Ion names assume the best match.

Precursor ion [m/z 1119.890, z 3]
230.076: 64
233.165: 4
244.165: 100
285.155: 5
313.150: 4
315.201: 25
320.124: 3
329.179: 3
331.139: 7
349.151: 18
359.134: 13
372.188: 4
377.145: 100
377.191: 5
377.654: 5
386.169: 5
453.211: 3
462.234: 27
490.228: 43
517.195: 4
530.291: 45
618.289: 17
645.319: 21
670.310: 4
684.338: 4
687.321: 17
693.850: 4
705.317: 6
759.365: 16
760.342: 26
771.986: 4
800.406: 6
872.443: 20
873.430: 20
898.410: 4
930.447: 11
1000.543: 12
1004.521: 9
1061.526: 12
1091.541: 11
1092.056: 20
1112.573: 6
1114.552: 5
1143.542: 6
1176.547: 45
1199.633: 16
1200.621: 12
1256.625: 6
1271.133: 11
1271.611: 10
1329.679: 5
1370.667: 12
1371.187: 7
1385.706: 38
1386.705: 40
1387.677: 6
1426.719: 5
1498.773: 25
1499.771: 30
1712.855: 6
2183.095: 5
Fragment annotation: nothing assigned
Putative IDs: no peptide assigned

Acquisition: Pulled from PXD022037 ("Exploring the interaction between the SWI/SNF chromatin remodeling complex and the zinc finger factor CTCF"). Derived from Homo sapiens. Affinity purification mass spectrometry of CTCF immunoprecipitates from a Wilms tumour cell line overexpressing CTCF, to map co-associated SWI/SNF chromatin remodeling complex subunits. Lysates were treated with or without Benzonase to remove DNA/RNA-mediated associations, and an IgG immunoprecipitation served as negative control. Recorded for this sample: strain: WiT49; material: cell lysate immunoprecipitate; genotype: CTCF overexpression; treatment: anti-CTCF immunoprecipitation; lysate pretreatment: none. Protease: trypsin. Instrument = Q Exactive HF; fragmentation = HCD.